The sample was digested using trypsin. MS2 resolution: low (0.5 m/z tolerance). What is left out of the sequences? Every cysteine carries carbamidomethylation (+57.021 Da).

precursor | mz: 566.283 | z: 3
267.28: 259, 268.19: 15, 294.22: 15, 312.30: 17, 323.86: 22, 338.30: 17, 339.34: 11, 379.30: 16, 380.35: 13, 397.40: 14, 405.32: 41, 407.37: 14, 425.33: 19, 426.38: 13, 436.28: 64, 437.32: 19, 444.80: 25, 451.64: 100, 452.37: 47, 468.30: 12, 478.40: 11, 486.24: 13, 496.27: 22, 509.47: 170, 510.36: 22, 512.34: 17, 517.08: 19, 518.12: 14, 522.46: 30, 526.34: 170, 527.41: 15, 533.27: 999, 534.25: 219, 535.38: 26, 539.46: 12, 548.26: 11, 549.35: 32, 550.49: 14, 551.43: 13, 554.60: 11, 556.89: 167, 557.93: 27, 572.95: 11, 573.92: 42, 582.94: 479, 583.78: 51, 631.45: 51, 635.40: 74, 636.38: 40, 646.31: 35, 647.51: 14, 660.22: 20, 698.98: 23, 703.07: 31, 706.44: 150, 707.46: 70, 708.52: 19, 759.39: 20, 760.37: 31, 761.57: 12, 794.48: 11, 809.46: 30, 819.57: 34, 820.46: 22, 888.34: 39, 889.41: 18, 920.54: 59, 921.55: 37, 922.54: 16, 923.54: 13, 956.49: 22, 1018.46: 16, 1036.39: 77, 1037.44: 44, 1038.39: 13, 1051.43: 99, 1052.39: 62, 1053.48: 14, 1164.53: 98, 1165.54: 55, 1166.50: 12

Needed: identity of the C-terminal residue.
Residue: arginine (R).

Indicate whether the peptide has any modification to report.
Modifications to report: none.

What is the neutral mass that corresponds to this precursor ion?
1695.827 Da = 3 × (m/z − 1.00728).

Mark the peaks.
y5++ at 267.28, y6++ at 323.86, y7++ at 405.32, y4 at 436.28, y4 isotope at 437.32, b7++ at 444.80, b8++ at 526.34, y5 at 533.27, y5 isotope at 534.25, b9++ at 582.94, b10++ at 631.45, y6 at 646.31, y6 isotope at 647.51, y7 at 809.46, b7 at 888.34, b7 isotope at 889.41, b8 at 1051.43, b8 isotope at 1052.39, b9 at 1164.53, b9 isotope at 1165.54

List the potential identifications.
KLEDSWEYLPGGFR (almost certain)

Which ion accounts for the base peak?
Ion y5 is the peak at m/z 533.27: the last 5 residues (PGGFR), charge 1+.

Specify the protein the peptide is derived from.
Galectin domain-containing protein (A0A8W8I6M7), residues 420 to 433 (not unique: other genes encoding it, 2).

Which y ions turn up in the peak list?
y4, y5, y6 and y7.